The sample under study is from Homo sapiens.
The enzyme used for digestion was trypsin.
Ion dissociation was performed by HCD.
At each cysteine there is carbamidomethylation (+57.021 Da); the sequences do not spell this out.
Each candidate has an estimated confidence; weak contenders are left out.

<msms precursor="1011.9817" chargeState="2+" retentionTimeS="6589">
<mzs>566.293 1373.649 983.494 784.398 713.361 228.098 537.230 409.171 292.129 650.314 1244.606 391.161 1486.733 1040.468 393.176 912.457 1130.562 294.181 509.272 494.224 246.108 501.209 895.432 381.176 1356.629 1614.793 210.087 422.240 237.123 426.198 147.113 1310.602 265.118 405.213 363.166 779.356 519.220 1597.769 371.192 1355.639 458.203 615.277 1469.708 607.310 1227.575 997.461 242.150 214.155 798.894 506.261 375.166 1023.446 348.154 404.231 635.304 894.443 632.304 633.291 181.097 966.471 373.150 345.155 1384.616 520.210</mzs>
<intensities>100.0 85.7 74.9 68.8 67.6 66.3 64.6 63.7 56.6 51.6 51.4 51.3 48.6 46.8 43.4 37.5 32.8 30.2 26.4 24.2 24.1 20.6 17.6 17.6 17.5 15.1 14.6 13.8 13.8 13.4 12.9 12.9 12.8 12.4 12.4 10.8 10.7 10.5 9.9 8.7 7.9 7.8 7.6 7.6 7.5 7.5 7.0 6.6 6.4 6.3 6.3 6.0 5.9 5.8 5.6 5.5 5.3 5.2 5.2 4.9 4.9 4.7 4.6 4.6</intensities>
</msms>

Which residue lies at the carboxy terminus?
K (lysine).

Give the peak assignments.
566.293 -> y5, 1373.649 -> y12, 983.494 -> y9, 784.398 -> y7, 713.361 -> y6, 228.098 -> b2-18, 537.230 -> b4, 409.171 -> b3, 292.129 -> internal YQ, 650.314 -> b5, 1244.606 -> y11, 391.161 -> b3-18, 1486.733 -> y13, 1040.468 -> b8, 393.176 -> internal TYQ, 912.457 -> y8, 1130.562 -> y10, 294.181 -> y2, 509.272 -> y4, 246.108 -> b2, 895.432 -> y8-17, 381.176 -> a3, 1356.629 -> y12-17, 1614.793 -> y14, 422.240 -> y3, 237.123 -> internal TY-28, 147.113 -> y1, 1310.602 -> b11, 265.118 -> internal TY, 405.213 -> y3-17, 363.166 -> internal SQF, 779.356 -> b6, 519.220 -> b4-18, 1597.769 -> y14-17, 371.192 -> internal QIE, 1355.639 -> y12-18, 1469.708 -> y13-17, 1227.575 -> y11-17, 242.150 -> internal QI, 214.155 -> internal QI-28, 798.894 -> y14-18^2+, 506.261 -> internal TYQI, 375.166 -> internal TYQ-18, 1023.446 -> b8-17, 404.231 -> y3-18, 894.443 -> y8-18, 632.304 -> b5-18, 633.291 -> b5-17, 966.471 -> y9-17, 345.155 -> internal SQF-18

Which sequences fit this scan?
{"[+43.0058]-TTYQIENFAQAFGSQFK": "99%"}

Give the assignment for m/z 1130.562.
Ion y10 is the peak at m/z 1130.562: the last 10 residues (FAQAFGSQFK), charge 1+.

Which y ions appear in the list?
y1, y2, y3, y4, y5, y6, y7, y8, y9, y10, y11, y12, y13 and y14.

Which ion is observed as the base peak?
The identity of the m/z 566.293 peak is y5: the last 5 residues (GSQFK), charge 1+.